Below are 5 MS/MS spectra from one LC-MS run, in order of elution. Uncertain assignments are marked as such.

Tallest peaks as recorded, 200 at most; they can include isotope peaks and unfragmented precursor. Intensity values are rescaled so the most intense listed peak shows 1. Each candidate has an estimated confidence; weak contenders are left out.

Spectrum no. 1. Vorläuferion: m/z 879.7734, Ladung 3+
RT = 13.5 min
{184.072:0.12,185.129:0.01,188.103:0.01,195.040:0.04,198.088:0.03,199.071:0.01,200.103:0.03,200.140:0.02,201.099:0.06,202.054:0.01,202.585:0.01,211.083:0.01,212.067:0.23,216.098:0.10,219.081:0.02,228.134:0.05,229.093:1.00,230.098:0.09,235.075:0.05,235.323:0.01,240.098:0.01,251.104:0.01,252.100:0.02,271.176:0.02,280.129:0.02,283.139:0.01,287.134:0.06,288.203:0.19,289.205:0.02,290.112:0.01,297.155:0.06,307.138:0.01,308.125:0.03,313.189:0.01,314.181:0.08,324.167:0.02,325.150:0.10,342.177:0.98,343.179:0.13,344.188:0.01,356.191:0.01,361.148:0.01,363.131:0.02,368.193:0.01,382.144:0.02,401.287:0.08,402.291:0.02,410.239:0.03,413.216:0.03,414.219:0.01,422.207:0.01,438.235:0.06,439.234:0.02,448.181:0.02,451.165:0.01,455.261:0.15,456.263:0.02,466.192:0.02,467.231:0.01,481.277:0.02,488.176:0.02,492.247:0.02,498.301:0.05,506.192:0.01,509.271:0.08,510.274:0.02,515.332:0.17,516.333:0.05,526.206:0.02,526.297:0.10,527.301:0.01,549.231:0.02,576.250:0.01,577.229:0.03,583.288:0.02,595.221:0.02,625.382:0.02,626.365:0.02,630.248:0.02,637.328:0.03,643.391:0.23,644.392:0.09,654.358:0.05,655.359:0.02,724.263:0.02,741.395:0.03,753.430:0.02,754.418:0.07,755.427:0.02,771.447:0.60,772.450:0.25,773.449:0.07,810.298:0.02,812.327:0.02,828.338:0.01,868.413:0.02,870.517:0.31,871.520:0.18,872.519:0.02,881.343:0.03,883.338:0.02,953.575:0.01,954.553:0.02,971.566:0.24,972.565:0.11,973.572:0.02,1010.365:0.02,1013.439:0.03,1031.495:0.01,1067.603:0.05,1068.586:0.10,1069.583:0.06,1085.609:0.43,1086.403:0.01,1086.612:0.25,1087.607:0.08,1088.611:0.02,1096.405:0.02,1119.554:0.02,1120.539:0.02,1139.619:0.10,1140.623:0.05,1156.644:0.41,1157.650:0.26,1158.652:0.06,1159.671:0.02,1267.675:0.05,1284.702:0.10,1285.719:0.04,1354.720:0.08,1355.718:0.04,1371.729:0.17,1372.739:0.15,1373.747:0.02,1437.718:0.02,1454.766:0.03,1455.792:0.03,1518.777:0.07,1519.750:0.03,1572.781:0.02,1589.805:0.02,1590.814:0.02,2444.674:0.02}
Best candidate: NNILAQSGSYAM[Oxidation]SQANTVQQNILR [0.99]
Chemical formula: C109H181N35O39S
Precursor error: +0.3 ppm
Protein match: Flagellin A (flaA, P0A0S1)
Peak annotations:
| m/z | ion |
|---|---|
| 288.203 | y2+ |
| 401.287 | y3+ |
| 515.332 | y4+ |
| 643.391 | y5+ |
| 771.447 | y6+ |
| 870.517 | y7+ |
| 971.566 | y8+ |
| 1085.609 | y9+ |
| 1156.644 | y10+ |
| 1284.702 | y11+ |
| 1371.729 | y12+ |
| 1518.777 | y13+ |
| 1589.805 | y14+ |
| 229.093 | b2+ |
| 342.177 | b3+ |
| 455.261 | b4+ |
| 526.297 | b5+ |
| 654.358 | b6+ |
| 741.395 | b7+ |
| 1119.554 | b11+ |
| 271.176 | y2-NH3+ |
| 498.301 | y4-NH3+ |
| 626.365 | y5-NH3+ |
| 754.418 | y6-NH3+ |
| 1067.603 | y9-H2O+ |
| 1068.586 | y9-NH3+ |
| 1139.619 | y10-NH3+ |
| 1267.675 | y11-NH3+ |
| 1354.720 | y12-NH3+ |
| 1454.766 | y13-CH4SO+ |
| 1572.781 | y14-NH3+ |
| 211.083 | b2-H2O+ |
| 212.067 | b2-NH3+ |
| 324.167 | b3-H2O+ |
| 325.150 | b3-NH3+ |
| 438.235 | b4-NH3+ |
| 509.271 | b5-NH3+ |
| 637.328 | b6-NH3+ |
| 868.413 | b9-NH3+ |
| 201.099 | a2+ |
| 314.181 | a3+ |
| 185.129 | LA internal |
| 188.103 | QS-CO internal |
| 198.088 | QS-H2O internal |
| 200.103 | AQ internal |
| 200.140 | NI-CO internal |
| 216.098 | QS internal |
| 219.081 | AM[Oxidation] internal |
| 228.134 | NI internal |
| 235.075 | M[Oxidation]S internal |
| 251.104 | SY internal |
| 287.134 | AQS internal |
| 290.112 | GSY-H2O internal |
| 308.125 | GSY internal |
| 313.189 | LAQ internal |
| 356.191 | VQQ internal |
| 363.131 | M[Oxidation]SQ internal |
| 382.144 | YAM[Oxidation] internal |
| 230.098 | b2+ isotope |
| 289.205 | y2+ isotope |
| 343.179 | b3+ isotope |
| 344.188 | b3+ 2nd isotope |
| 402.291 | y3+ isotope |
| 439.234 | b4-NH3+ isotope |
| 456.263 | b4+ isotope |
| 510.274 | b5-NH3+ isotope |
| 516.333 | y4+ isotope |
| 527.301 | b5+ isotope |
| 644.392 | y5+ isotope |
| 655.359 | b6+ isotope |
| 755.427 | y6-NH3+ isotope |
| 772.450 | y6+ isotope |
| 773.449 | y6+ 2nd isotope |
| 871.520 | y7+ isotope |
| 872.519 | y7+ 2nd isotope |
| 972.565 | y8+ isotope |
| 973.572 | y8+ 2nd isotope |
| 1069.583 | y9-NH3+ isotope |
| 1086.612 | y9+ isotope |
| 1087.607 | y9+ 2nd isotope |
| 1088.611 | y9+ 3rd isotope |
| 1120.539 | b11+ isotope |
| 1140.623 | y10-NH3+ isotope |
| 1157.650 | y10+ isotope |
| 1158.652 | y10+ 2nd isotope |
| 1159.671 | y10+ 3rd isotope |
| 1285.719 | y11+ isotope |
| 1355.718 | y12-NH3+ isotope |
| 1372.739 | y12+ isotope |
| 1373.747 | y12+ 2nd isotope |
| 1455.792 | y13-CH4SO+ isotope |
| 1590.814 | y14+ isotope |

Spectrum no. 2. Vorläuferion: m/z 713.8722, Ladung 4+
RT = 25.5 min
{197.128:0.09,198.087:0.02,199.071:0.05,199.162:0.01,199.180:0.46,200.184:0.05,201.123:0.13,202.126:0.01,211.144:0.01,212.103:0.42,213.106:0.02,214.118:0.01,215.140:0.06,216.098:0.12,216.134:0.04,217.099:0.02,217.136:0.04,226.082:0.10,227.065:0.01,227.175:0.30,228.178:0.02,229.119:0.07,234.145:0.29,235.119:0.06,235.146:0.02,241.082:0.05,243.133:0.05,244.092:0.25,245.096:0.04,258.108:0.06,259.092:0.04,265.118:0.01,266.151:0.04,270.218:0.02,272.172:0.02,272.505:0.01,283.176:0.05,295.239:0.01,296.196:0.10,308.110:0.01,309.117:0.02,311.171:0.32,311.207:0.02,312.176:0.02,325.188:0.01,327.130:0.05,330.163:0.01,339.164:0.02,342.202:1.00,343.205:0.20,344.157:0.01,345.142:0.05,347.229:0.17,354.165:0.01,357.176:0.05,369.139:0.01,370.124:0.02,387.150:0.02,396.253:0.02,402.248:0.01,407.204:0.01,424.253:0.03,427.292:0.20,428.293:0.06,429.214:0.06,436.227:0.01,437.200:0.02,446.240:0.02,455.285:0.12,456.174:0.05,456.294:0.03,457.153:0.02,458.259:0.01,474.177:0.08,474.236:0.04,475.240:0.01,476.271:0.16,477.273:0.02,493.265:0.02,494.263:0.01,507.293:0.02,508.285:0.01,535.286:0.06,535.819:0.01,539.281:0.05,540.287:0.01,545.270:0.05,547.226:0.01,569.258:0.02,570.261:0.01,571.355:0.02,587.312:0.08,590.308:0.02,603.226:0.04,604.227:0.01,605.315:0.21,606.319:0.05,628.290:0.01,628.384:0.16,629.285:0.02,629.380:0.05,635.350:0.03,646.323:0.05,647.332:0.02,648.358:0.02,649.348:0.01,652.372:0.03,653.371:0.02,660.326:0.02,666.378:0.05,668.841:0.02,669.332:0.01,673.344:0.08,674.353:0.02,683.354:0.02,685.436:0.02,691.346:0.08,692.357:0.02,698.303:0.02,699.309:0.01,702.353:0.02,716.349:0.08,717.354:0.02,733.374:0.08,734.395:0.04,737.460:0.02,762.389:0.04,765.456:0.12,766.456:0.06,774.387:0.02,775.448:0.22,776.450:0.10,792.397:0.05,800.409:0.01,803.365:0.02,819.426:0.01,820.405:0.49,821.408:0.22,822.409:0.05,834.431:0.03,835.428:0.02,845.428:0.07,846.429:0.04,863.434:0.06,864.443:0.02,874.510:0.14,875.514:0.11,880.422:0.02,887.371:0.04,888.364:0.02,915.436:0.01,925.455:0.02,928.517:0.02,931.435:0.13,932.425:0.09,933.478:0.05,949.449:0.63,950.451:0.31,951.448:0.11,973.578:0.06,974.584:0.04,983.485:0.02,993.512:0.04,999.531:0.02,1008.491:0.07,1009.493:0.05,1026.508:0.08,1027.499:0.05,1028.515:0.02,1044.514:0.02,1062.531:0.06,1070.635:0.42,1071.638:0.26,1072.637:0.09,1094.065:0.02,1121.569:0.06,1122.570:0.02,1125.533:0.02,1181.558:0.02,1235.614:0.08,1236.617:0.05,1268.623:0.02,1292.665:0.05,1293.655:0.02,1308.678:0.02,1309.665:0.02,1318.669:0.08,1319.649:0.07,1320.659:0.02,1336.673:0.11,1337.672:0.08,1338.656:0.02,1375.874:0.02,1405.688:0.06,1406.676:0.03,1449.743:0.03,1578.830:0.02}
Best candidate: LLDLPNVYATPHIGANTLESQEEISK [0.99]
Chemical formula: C126H202N32O43
Precursor error: -0.2 ppm
Peak annotations:
| m/z | ion |
|---|---|
| 234.145 | y2+ |
| 347.229 | y3+ |
| 476.271 | y4+ |
| 605.315 | y5+ |
| 733.374 | y6+ |
| 820.405 | y7+ |
| 949.449 | y8+ |
| 1062.531 | y9+ |
| 1405.688 | y13+ |
| 1044.514 | y19++ |
| 227.175 | b2+ |
| 342.202 | b3+ |
| 455.285 | b4+ |
| 666.378 | b6+ |
| 765.456 | b7+ |
| 928.517 | b8+ |
| 216.134 | y2-H2O+ |
| 458.259 | y4-H2O+ |
| 716.349 | y6-NH3+ |
| 931.435 | y8-H2O+ |
| 932.425 | y8-NH3+ |
| 199.180 | a2+ |
| 427.292 | a4+ |
| 737.460 | a7+ |
| 197.128 | TL-H2O internal |
| 198.087 | NT-H2O internal |
| 201.123 | IS internal |
| 211.144 | LP internal |
| 212.103 | PN internal |
| 214.118 | NV internal |
| 215.140 | TL internal |
| 216.098 | NT internal |
| 229.119 | LD internal |
| 235.119 | PH internal |
| 241.082 | EE-H2O internal |
| 243.133 | LE internal |
| 258.108 | QE internal |
| 259.092 | EE internal |
| 311.171 | PNV internal |
| 325.188 | LPN internal |
| 327.130 | ESQ-H2O internal |
| 330.163 | LES internal |
| 344.157 | GANT internal |
| 345.142 | ESQ internal |
| 369.139 | QEE-H2O internal |
| 387.150 | QEE internal |
| 407.204 | ATPH internal |
| 424.253 | LPNV internal |
| 474.177 | ESQE internal |
| 474.236 | PNVY internal |
| 545.270 | PNVYA internal |
| 590.308 | PHIGAN internal |
| 646.323 | PNVYAT internal |
| 200.184 | a2+ isotope |
| 202.126 | IS internal isotope |
| 213.106 | PN internal isotope |
| 217.099 | NT internal isotope |
| 228.178 | b2+ isotope |
| 235.146 | y2+ isotope |
| 312.176 | PNV internal isotope |
| 343.205 | b3+ isotope |
| 428.293 | a4+ isotope |
| 456.294 | b4+ isotope |
| 475.240 | PNVY internal isotope |
| 477.273 | y4+ isotope |
| 606.319 | y5+ isotope |
| 647.332 | PNVYAT internal isotope |
| 717.354 | y6-NH3+ isotope |
| 766.456 | b7+ isotope |
| 821.408 | y7+ isotope |
| 822.409 | y7+ 2nd isotope |
| 950.451 | y8+ isotope |
| 951.448 | y8+ 2nd isotope |
| 1406.676 | y13+ isotope |

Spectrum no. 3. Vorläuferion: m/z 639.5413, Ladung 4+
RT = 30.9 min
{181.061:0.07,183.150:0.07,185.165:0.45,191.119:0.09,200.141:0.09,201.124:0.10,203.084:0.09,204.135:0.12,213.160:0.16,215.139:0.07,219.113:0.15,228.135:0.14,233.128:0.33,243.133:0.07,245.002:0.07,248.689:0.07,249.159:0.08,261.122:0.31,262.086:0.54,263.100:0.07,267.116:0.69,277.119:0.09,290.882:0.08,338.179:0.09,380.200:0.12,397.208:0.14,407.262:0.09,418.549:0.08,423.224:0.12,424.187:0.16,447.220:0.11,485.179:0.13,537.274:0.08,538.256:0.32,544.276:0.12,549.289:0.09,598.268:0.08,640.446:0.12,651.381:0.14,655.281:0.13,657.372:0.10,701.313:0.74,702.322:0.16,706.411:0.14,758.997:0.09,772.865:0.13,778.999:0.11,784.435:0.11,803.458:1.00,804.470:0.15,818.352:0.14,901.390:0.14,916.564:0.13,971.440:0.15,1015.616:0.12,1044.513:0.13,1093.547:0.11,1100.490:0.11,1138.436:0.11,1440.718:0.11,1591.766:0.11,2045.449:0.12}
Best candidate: SMHELGYTPYYLEGNVYDFEK [0.90]
Chemical formula: C118H163N25O37S
Precursor error: -0.1 ppm
Peak annotations:
| m/z | ion |
|---|---|
| 423.224 | y3+ |
| 538.256 | y4+ |
| 701.313 | y5+ |
| 971.440 | y8+ |
| 1100.490 | y9+ |
| 485.179 | b4+ |
| 598.268 | b5+ |
| 655.281 | b6+ |
| 818.352 | b7+ |
| 261.122 | y4-NH3++ |
| 901.390 | b8-H2O+ |
| 424.187 | PYY internal |
| 537.274 | PYYL internal |
| 702.322 | y5+ isotope |

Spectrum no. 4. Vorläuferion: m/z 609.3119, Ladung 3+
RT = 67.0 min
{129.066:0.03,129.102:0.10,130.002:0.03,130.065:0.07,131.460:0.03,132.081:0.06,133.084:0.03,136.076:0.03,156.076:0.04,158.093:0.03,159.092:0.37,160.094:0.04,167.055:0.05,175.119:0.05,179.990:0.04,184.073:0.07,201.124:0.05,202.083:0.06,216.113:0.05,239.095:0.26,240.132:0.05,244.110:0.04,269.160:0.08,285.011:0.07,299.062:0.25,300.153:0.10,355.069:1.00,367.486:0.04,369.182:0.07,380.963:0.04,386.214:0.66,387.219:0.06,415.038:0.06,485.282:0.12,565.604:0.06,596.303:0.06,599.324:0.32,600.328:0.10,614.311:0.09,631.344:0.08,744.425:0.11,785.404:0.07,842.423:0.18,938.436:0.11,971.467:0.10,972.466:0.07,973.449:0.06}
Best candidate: GGSIADIIQEGWNVPNR [0.99]
Chemical formula: C79H124N24O26
Precursor error: +1.1 ppm
Protein match: Bifunctional DNA-directed RNA polymerase subunit beta-beta' (rpoBC, O25806)
Peak annotations:
| m/z | ion |
|---|---|
| 175.119 | y1+ |
| 485.282 | y4+ |
| 599.324 | y5+ |
| 785.404 | y6+ |
| 842.423 | y7+ |
| 971.467 | y8+ |
| 202.083 | b3+ |
| 614.311 | b7+ |
| 158.093 | y1-NH3+ |
| 184.073 | b3-H2O+ |
| 596.303 | b7-H2O+ |
| 201.124 | SI internal |
| 216.113 | GW-CO internal |
| 244.110 | GW internal |
| 300.153 | IAD internal |
| 159.092 | Imm-W |
| 160.094 | Imm-W isotope |
| 600.328 | y5+ isotope |
| 972.466 | y8+ isotope |

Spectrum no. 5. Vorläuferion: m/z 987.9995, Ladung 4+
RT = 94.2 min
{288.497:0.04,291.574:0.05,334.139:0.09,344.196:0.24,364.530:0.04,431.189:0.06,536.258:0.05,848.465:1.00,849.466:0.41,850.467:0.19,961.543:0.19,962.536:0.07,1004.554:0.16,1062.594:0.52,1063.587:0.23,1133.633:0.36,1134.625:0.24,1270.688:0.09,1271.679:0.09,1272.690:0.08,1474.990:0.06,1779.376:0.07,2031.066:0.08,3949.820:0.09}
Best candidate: FDAPFVLQSFC[Carbamidomethyl]HTAAYPKPSDVSLHATLPSFITQR [0.60]; something unlisted [0.40]
Peak annotations:
| m/z | ion |
|---|---|
| 848.465 | y7+ |
| 961.543 | y8+ |
| 1062.594 | y9+ |
| 1133.633 | y10+ |
| 1270.688 | y11+ |
| 334.139 | b3+ |
| 431.189 | b4+ |
| 344.196 | PFV internal |
| 849.466 | y7+ isotope |
| 850.467 | y7+ 2nd isotope |
| 962.536 | y8+ isotope |
| 1063.587 | y9+ isotope |
| 1134.625 | y10+ isotope |
| 1271.679 | y11+ isotope |
| 1272.690 | y11+ 2nd isotope |

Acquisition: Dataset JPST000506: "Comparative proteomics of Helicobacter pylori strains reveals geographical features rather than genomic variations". Sample conditions: organism: Helicobacter pylori. Protein cleavage by trypsin.